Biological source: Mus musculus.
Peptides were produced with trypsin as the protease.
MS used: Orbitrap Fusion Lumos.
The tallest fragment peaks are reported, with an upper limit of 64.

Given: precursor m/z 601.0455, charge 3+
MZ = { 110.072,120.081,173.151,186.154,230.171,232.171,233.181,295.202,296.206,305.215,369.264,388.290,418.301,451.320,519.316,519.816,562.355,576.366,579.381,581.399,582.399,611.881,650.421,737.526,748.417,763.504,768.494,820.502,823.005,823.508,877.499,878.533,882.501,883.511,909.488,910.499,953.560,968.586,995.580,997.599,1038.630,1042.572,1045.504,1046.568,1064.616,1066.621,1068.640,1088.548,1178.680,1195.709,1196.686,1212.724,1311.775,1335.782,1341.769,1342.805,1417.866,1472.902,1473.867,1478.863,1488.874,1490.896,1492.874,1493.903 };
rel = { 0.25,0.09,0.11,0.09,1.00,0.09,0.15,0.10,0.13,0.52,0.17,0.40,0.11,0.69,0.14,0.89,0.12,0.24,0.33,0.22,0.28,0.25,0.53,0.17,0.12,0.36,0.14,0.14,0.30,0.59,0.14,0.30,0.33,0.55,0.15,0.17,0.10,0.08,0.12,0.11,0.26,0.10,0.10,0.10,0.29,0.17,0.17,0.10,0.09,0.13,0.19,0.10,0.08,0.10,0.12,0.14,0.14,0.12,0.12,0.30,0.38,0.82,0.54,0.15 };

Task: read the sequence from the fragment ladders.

In neutral form, the 3+ precursor at m/z 601.0455 has a mass of 1800.115 Da.

y ions read from the C-terminal end; the starting point is water plus a proton (19.018):
y1 451.320: +432.302 = K(+304.21)
y2 579.381: +128.061 = Q
y3 650.421: +71.040 = A
y4 763.504: +113.083 = L/I
y5 878.533: +115.029 = D
y6 1064.616: +186.083 = W
MH+ minus the last y ion: 736.51 = K(+304.21) with the terminal +304.21

b series, read from the N-terminus, beginning at a proton (1.007):
b1 737.526: +736.519 = K(+304.21) with the terminal +304.21
b3 1038.630: +301.104 = a gap that may be D + W (this step gives no order)

The match is (tmtpro)-K(tmtpro)WDLAQK(tmtpro) (calculated mass 1800.108 Da). Telling L from I takes more than these masses.

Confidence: 99%
Peak assignments: 305.215 intact tag, 369.264 b1++, 451.320 y1+, 519.816 b3++, 562.355 y2-NH3+, 576.366 b4++, 579.381 y2+, 611.881 b5++, 650.421 y3+, 737.526 b1+, 763.504 y4+, 878.533 y5+, 1038.630 b3+, 1064.616 y6+